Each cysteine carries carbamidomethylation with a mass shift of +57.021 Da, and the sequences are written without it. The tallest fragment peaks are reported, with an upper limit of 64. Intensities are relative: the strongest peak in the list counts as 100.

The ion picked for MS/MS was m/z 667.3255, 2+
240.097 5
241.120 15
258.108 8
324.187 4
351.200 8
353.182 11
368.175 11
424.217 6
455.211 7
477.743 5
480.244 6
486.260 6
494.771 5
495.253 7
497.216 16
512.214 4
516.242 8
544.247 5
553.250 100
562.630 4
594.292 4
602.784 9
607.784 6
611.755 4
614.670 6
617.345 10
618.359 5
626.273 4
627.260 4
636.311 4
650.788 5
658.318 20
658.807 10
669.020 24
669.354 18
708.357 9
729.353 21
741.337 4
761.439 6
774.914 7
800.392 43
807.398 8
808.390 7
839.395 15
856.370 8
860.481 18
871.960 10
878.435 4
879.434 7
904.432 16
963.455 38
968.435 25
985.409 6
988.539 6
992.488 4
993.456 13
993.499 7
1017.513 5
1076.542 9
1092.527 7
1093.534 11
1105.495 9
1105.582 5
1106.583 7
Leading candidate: EQIYAAYANYK (confidence 0.99)
Calculated monoisotopic mass: 1332.6350 Da; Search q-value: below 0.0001; Measured neutral mass: 1332.636 Da; Order not shown by the fragments: E1-Q2, N9-K11
Labelled peaks:
ion	m/z
b2-H2O	240.097
b2	258.108
b3-H2O	353.182
y3	424.217
y4	495.253
internal YANY	512.214
b4-H2O	516.242
y10-NH3(2+)	594.292
y5	658.318
precursor-NH3(2+)	658.807
y6	729.353
y7	800.392
b7	839.395
y8	963.455
y9	1076.542

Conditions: Sample: Flavobacterium sp. F52. The proteins underwent trypsin digestion. Tandem mass spectra were obtained on Orbitrap Fusion.